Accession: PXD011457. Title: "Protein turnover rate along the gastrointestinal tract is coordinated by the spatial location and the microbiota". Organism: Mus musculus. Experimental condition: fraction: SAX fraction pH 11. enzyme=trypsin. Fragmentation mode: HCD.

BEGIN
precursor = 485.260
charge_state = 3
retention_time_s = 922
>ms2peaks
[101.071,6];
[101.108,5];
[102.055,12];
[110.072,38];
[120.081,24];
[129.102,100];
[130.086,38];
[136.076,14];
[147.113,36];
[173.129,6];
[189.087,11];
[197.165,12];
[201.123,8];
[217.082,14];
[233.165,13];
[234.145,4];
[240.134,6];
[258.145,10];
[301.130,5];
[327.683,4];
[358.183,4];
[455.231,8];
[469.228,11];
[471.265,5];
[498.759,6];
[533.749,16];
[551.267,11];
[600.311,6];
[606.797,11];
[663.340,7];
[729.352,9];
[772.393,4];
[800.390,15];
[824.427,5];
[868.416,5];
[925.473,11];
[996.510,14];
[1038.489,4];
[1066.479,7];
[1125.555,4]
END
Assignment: KLSEATQRYTEK (99%)
Formula: C62H104N18O22
Explained intensity: 53%
Protein match: Uveal autoantigen with coiled-coil domains and ankyrin repeats (Uaca, A0A0R4J0S7)
Protein positions: 771-782
What each peak is: Q immonium = 101.071, a1 = 101.108, E immonium = 102.055, y1-H2O = 129.102, y1-NH3 = 130.086, Y immonium = 136.076, y1 = 147.113, y2-H2O = 258.145, y8(2+) = 498.759, y10(2+) = 606.797, y11(2+) = 663.340, y6 = 824.427, y7 = 925.473, y8 = 996.510, y9 = 1125.555